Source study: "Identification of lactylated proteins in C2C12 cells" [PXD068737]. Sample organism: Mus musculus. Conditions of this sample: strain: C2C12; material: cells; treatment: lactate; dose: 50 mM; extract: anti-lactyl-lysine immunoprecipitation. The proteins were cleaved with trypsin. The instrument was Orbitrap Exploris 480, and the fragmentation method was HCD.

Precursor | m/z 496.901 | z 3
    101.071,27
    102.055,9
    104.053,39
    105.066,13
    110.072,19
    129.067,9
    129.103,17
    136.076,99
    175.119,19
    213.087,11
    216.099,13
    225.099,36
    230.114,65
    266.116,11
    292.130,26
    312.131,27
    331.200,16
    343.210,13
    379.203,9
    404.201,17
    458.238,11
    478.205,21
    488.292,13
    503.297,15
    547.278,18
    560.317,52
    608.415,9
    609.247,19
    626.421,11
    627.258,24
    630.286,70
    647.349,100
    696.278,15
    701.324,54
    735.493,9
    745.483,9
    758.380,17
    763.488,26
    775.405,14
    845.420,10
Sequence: SHSPSMSQSGSQLR
Reliability: very strong, 99%
Share of listed intensity explained: 47% | Cleavages seen: 8 of 13 | From protein: LIM domain only 7 (Lmo7, A0AAQ4VMW3) | Taxon: Mus musculus | Precursor neutral mass: 1487.681 Da | Residues whose order the peaks leave open: S1-H2, P4-M6, S11-L13
Identified fragments: 647.35 y6, 560.32 y5, 104.05 immonium M, 225.10 b2, 101.07 immonium Q, 312.13 b3, 627.26 b6, 478.21 b5-H2O, 609.25 b6-H2O, 175.12 y1, 110.07 immonium H, 758.38 y7-NH3, 503.30 y4, 696.28 b7-H2O, 775.41 y7, 216.10 SQ internal, 845.42 y8-NH3, 379.20 y7-H2O²⁺